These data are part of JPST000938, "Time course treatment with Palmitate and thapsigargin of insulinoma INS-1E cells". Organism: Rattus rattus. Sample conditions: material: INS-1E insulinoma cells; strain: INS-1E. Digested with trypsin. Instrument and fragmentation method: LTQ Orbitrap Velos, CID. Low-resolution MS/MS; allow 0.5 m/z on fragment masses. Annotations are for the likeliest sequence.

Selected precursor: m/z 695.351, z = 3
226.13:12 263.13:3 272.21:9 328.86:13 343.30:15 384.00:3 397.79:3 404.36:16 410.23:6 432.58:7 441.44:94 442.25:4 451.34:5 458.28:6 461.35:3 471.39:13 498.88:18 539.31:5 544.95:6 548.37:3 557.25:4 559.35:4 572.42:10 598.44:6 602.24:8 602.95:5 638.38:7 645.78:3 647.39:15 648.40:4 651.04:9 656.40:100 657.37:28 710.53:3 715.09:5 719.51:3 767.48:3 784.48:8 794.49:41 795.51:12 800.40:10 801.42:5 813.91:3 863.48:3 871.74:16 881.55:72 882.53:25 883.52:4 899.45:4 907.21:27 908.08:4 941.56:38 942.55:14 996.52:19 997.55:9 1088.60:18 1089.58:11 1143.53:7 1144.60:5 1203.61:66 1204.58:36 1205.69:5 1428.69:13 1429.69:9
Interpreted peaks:
  272.21 y2
  343.30 y3
  458.28 y4
  559.35 y5
  656.40 y6
  328.86 y6^2
  784.48 y7
  881.55 y8
  441.44 y8^2
  996.52 y9
  498.88 y9^2
  1143.53 y10
  572.42 y10^2
  645.78 y11^2
  719.51 y12^2
  404.36 b1
  461.35 b2
  647.39 b4
  794.49 b5
  941.56 b6
  471.39 b6^2
  1088.60 b7
  1203.61 b8
  651.04 b9^2
  1428.69 b10
  715.09 b10^2
  813.91 b12^2
  871.74 b13^2
  907.21 b14^2
  638.38 y6-H2O
  767.48 y7-NH3
  863.48 y8-H2O
  710.53 y12-H2O^2
  648.40 b4+i
  657.37 y6+i
  795.51 b5+i
  882.53 y8+i
  942.55 b6+i
  997.55 y9+i
  1089.58 b7+i
  1144.60 y10+i
  1204.58 b8+i
  1429.69 b10+i
Candidate: (itraq8)-VGGEFFFDPQPTDAPR [secure, 99%]
Explained intensity: 88%; Cleavages seen: 13 of 15; From protein: Oxidoreductase NAD-binding domain-containing protein 1 (Oxnad1, A6KFX2); Residues: 177-192